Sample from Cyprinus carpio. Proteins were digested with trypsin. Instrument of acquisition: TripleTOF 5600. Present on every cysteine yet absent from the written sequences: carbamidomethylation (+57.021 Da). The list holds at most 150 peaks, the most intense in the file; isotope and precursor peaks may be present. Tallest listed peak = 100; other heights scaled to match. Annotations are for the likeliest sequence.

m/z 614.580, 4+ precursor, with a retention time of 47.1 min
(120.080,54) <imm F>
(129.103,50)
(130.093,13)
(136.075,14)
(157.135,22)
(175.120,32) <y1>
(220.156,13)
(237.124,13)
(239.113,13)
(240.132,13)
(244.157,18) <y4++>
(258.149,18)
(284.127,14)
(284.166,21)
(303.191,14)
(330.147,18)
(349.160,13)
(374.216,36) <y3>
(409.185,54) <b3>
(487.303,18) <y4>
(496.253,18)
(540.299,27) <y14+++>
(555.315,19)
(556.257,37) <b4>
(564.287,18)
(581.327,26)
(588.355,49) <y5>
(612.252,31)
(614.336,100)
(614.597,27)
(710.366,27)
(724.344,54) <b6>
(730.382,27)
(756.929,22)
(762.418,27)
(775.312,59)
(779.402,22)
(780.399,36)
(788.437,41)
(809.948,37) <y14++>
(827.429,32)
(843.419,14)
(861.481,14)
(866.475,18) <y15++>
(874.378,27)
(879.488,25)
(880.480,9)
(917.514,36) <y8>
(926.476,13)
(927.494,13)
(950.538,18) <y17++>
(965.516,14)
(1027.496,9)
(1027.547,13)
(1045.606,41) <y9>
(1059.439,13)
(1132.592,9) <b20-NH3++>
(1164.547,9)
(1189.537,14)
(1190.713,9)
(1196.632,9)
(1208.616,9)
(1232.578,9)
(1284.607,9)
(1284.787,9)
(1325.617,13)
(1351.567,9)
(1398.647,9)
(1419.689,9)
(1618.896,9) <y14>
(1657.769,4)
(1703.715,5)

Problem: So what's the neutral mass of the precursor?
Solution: 2454.291 Da, obtained as 4 × (m/z − 1.00728).

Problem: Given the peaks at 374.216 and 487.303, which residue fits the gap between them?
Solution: The residue mass of leucine or isoleucine (L/I) is 113.084, which matches the gap of 113.087.

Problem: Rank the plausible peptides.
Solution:
1. (+42.01)-THQFPALSTEQKKELSTIAQR 99%

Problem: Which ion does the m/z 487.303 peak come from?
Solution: m/z 487.303: y4, the last 4 residues (IAQR), charge 1+.

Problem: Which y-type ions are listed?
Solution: y1, y3, y4, y5, y8, y9, y14, y15 and y17.

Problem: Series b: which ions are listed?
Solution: b3, b4 and b6.

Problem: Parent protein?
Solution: Fructose-bisphosphate aldolase (A0A8C1Y7A2), residues 28 to 48 (not unique: other genes encoding it, 4).